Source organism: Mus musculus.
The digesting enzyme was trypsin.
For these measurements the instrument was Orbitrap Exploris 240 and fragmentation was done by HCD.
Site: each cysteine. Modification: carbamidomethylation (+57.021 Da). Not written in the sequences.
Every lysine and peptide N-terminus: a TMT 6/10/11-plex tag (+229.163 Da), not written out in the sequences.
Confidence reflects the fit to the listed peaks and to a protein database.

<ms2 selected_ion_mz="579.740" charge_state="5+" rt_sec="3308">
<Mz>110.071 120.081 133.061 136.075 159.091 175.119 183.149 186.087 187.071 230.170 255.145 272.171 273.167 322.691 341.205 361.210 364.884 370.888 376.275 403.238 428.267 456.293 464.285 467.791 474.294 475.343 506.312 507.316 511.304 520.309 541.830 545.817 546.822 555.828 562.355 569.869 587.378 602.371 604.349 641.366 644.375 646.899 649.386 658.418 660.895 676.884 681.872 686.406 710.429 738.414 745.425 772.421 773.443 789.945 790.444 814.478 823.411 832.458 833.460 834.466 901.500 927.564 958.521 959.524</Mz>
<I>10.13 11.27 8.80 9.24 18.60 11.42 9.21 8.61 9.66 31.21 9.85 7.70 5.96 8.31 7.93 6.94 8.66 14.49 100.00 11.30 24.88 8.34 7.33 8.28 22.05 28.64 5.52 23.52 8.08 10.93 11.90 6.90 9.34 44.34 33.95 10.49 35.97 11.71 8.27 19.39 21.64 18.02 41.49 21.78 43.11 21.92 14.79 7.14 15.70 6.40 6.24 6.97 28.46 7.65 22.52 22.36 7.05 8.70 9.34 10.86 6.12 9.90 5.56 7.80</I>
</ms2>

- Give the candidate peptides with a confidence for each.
  MKHPSAPLVIGNTYLGLHMK
Posterior probability: 0.99

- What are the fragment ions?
  - imm. H, 110.071
- imm. Y, 136.075
- cleaved tag, 230.170
- y3 2+, 322.691
- b1, 361.210
- b6 3+, 370.888
- y1, 376.275
- b7 3+, 403.238
- b3 2+, 428.267
- y6 2+, 464.285
- b4-H2O 2+, 467.791
- y2, 507.316
- b5-H2O 2+, 511.304
- b5 2+, 520.309
- y7 2+, 545.817
- b6-H2O 2+, 546.822
- b6 2+, 555.828
- b7 2+, 604.349
- y3, 644.375
- b8 2+, 660.895
- y10 2+, 681.872
- b9 2+, 710.429
- y11 2+, 738.414
- y5, 814.478
- y6, 927.564

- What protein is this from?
  Aldehyde oxidase 3 (Aox3, G3X982), residues 257 to 276.

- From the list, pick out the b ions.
  b1, b3, b5, b6, b7, b8 and b9.

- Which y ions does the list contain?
  y1, y2, y3, y5, y6, y7, y10 and y11.

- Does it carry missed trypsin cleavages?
  Number missed: 1, directly after K2.